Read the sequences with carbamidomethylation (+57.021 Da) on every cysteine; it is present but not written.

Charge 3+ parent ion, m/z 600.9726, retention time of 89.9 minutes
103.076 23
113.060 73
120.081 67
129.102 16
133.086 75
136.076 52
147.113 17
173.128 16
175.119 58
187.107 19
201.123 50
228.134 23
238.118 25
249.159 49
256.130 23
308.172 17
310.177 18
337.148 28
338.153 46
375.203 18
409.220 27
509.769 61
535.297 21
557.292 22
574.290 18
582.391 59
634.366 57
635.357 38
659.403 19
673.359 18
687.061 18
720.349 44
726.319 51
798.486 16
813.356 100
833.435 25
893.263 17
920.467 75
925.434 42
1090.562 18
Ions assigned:
175.119 → y1
409.220 → y3
726.319 → y6
813.356 → y7
308.172 → b3
535.297 → b6
634.366 → b7
228.134 → int. AVG
238.118 → int. PGT-18
256.130 → int. PGT
136.076 → Y immonium
Top hit: GHLAVGVPGTVSGMEYAR (probable, 90%)
Modified residues: none
Precursor mass error: -1.6 ppm
Explained intensity: 31%
Backbone bonds with an ion: 7 of 17
Residues the ladder does not order: G1-L3, A4-G6, P8-V11, G13-E15, Y16-A17

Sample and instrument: The peptides result from digestion with trypsin. MS2 spectra: HCD, acquired on Q Exactive HF.